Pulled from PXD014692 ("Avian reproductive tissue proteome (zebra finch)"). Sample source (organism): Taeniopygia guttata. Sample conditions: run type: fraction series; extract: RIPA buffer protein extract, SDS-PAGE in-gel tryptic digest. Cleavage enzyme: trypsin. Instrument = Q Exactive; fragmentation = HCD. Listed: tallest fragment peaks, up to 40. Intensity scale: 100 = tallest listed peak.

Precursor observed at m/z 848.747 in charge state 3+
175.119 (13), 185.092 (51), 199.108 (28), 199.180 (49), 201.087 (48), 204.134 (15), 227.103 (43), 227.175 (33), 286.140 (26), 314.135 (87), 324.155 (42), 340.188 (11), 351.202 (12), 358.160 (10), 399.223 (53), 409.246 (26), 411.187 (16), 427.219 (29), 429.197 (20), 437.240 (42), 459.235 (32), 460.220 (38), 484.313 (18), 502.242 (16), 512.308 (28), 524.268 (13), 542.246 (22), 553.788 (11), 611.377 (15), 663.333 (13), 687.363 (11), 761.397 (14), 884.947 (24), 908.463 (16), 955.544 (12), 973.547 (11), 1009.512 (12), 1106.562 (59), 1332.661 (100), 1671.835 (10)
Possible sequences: {"(+42.01)-AAELDFSPPEIPEPTFMENVLR": 0.99}
PTMs: acetylation on the N-terminus
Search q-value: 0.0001
Protein match: SRC proto-onco, non-receptor tyrosine kinase (MANBAL, A0A674GDN6)
Species: Taeniopygia guttata
Neutral mass: 2543.219 Da
Order taken from the database: A1-A2, F6-S7, P9-I11, P12-E13, M17-L21
Peak assignments: y1 (175.119); b2 (185.092); int(PT) (199.108); int(AE) (201.087); int(PE) (227.103); a3 (286.140); b3 (314.135); int(PPE) (324.155); int(PEI) (340.188); int(ELD) (358.160); a4 (399.223); int(SPPE) (411.187); b4 (427.219); int(AELD) (429.197); int(PPEI) (437.240); b5 (542.246); y9++ (553.788); int(PPEIPE) (663.333); y6 (761.397); y15++ (884.947); y7 (908.463); y8 (1009.512); y9 (1106.562); y11 (1332.661); y14 (1671.835)